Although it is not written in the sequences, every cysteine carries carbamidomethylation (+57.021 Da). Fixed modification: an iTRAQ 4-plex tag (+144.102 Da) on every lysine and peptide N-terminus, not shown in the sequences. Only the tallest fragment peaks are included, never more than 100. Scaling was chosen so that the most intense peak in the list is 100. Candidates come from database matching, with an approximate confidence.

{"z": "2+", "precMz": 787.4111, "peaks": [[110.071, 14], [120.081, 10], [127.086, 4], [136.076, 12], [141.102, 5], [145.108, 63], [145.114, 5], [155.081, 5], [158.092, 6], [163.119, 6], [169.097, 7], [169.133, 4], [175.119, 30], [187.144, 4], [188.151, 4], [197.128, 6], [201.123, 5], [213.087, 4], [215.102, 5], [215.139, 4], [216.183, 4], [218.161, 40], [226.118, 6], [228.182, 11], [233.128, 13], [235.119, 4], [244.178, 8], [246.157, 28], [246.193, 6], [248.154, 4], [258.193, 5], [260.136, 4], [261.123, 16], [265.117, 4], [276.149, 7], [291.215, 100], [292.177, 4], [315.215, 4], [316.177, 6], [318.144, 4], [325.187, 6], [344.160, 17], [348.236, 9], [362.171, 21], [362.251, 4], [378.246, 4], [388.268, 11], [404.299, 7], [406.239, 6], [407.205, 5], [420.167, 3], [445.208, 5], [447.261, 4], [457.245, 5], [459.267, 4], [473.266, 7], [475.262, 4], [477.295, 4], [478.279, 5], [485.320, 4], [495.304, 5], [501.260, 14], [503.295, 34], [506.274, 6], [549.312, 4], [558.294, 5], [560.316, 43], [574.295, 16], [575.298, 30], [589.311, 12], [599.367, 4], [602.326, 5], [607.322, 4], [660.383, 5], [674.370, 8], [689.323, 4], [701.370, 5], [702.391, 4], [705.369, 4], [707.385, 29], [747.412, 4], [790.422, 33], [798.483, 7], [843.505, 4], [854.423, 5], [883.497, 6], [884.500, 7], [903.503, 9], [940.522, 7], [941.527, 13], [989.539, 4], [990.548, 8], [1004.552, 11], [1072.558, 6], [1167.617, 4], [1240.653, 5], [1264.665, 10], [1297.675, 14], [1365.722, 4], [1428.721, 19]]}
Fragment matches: 291.22: y1 +K, 406.24: y2 +D, 503.30: y3 +P, 560.32: y4 +G, 707.39: y5 +F, 854.42: y6 +M(+15.99), 246.16: b1 +T, 506.27: b3 +PY, 607.32: b4 +T, 790.42: y6-CH4SO, 903.50: y7-CH4SO, 1004.55: y8-CH4SO, 1167.62: y9-CH4SO, 1264.67: y10-CH4SO, 589.31: b4-H2O, 702.39: b5-H2O, 218.16: a1, 315.22: a2, 478.28: a3, 344.16: int. PYT-H2O, 362.17: int. PYT, 120.08: imm(F), 136.08: imm(Y), 145.11: intact tag
Candidate: TPYTIM(+15.99)FGPDK (confidence 99%)
Formula: C67[13C]6H112N14[15N]2O20S
Monoisotopic mass: 1572.8102 Da
Matched intensity: 49%
Bonds covered: 9 of 10
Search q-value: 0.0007
Source protein: Calnexin (Canx, P35564)
Organism: Mus musculus
Precursor neutral mass: 1572.808 Da
Residues whose order the peaks leave open: P2-Y3

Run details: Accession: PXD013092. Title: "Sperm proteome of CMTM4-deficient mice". The biological source of the sample is Mus musculus. The sample: material: sperm; itraq mix: Cmtm4 knockout and wild type. The protease here was trypsin. What were the spectra measured on? Q Exactive.